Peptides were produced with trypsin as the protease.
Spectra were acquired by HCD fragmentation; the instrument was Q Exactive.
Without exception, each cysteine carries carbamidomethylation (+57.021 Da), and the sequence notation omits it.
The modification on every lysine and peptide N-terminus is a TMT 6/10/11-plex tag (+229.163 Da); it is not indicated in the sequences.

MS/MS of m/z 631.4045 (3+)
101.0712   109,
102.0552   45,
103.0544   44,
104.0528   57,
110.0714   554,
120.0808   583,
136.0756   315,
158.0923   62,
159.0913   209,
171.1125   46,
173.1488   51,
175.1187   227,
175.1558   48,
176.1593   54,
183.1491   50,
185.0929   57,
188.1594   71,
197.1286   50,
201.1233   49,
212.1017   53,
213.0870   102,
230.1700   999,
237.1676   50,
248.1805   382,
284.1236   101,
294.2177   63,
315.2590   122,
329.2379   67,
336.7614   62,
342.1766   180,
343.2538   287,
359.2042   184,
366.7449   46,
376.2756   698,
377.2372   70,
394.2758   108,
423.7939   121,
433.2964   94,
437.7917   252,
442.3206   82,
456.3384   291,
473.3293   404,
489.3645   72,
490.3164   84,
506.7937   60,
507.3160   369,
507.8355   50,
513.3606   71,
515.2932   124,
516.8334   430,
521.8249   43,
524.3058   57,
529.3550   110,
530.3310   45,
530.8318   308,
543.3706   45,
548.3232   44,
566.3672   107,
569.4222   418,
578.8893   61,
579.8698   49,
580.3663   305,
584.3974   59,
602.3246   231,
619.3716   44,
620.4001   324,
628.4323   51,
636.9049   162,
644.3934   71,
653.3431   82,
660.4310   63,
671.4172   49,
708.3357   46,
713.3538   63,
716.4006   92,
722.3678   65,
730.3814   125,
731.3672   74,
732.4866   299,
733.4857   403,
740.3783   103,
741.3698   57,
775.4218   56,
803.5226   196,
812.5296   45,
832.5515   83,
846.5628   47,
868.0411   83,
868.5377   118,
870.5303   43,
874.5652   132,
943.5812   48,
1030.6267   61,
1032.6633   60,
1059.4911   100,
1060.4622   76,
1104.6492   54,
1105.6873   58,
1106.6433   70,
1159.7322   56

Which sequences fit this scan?
KLSSWVLLMK
Probability: 0.99

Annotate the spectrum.
imm M (104.0528) | imm W (159.0913) | tag ion (230.1700) | b1++ (294.2177) | y1+ (376.2756) | b3++ (394.2758) | b4++ (437.7917) | y2+ (507.3160) | b5-H2O++ (521.8249) | b5++ (530.8318) | b6++ (580.3663) | y3+ (620.4001) | b7++ (636.9049) | y9-H2O++ (644.3934) | y4+ (733.4857) | y5+ (832.5515) | b6+ (1159.7322)

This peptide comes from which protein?
Alpha-1-antitrypsin (SERPINA1, P01009), residues 258 to 267.

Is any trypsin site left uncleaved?
The number of missed sites is 1: after K1.

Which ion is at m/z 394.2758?
The annotation at m/z 394.2758 is b3++, which stands for the first 3 residues (KLS), charge 2+.

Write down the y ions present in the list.
y1, y2, y3, y4 and y5.